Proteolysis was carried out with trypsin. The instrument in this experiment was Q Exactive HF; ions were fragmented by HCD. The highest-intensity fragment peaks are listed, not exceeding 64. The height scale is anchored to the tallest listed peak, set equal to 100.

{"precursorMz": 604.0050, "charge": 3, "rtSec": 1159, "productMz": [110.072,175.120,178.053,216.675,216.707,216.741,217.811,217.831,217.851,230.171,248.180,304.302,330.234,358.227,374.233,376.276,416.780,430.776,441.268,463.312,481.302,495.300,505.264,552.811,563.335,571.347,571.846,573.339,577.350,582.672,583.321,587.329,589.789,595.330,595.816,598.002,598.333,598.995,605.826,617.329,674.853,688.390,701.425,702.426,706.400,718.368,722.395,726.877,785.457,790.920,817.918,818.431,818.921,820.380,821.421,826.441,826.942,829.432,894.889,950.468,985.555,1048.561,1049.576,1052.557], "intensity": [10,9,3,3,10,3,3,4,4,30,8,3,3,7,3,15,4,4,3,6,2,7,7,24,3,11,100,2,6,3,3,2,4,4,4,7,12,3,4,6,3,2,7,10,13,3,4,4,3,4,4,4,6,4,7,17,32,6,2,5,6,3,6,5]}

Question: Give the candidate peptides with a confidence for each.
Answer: [TMT6plex]-K[TMT6plex]C[Carbamidomethyl]LEDENSK[TMT6plex]
Estimated confidence: very high
Alternative assignments: -

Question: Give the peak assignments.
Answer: 230.171 is intact tag; 374.233 is b2²⁺; 376.276 is y1; 430.776 is b3²⁺; 463.312 is y2; 495.300 is b4²⁺; 552.811 is b5²⁺; 577.350 is y3; 598.002 is precursor-H2O³⁺; 598.333 is precursor-NH3³⁺; 617.329 is b6²⁺; 688.390 is y4-H2O; 706.400 is y4; 821.421 is y5; 950.468 is y6

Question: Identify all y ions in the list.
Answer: y1, y2, y3, y4, y5 and y6.

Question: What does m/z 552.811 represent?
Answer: m/z 552.811 is b5²⁺: the first 5 residues (KCLED), charge 2+.